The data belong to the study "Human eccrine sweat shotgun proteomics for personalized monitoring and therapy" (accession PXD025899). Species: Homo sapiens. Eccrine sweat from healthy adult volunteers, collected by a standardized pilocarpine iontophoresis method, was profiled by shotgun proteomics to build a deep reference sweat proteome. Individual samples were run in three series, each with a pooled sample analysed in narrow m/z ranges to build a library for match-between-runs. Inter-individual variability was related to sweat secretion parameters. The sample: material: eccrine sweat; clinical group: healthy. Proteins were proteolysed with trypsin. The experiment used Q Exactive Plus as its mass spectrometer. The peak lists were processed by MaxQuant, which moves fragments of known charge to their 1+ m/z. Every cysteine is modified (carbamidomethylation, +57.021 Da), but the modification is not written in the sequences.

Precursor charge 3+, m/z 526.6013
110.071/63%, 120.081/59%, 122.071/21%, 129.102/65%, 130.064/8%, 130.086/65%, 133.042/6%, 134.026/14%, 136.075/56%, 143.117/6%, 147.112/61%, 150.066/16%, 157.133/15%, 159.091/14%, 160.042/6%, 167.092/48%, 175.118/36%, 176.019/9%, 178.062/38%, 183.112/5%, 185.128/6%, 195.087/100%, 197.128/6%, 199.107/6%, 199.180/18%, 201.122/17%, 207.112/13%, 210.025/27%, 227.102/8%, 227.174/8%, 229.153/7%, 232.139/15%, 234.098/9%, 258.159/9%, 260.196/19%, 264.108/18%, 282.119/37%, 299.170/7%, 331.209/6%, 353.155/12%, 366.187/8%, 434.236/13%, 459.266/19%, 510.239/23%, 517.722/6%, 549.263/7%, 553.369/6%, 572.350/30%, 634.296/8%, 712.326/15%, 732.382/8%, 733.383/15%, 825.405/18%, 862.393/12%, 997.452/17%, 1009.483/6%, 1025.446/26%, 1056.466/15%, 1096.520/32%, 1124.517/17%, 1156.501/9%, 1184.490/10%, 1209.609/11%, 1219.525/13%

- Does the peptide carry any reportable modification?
  No reportable modification.

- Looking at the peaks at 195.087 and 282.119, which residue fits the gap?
  Observed difference: 87.032. Matching residue: serine (S). Residue mass: 87.032.

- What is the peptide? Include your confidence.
  GHSFENRPMYVLK [99%]

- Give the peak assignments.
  [(110.071, "imm. H"), (120.081, "imm. F"), (129.102, "y1-H2O"), (130.086, "y1-NH3"), (136.075, "imm. Y"), (147.112, "y1"), (167.092, "a2"), (195.087, "b2"), (260.196, "y2"), (264.108, "b3-H2O"), (282.119, "b3"), (1056.466, "b9"), (1219.525, "b10")]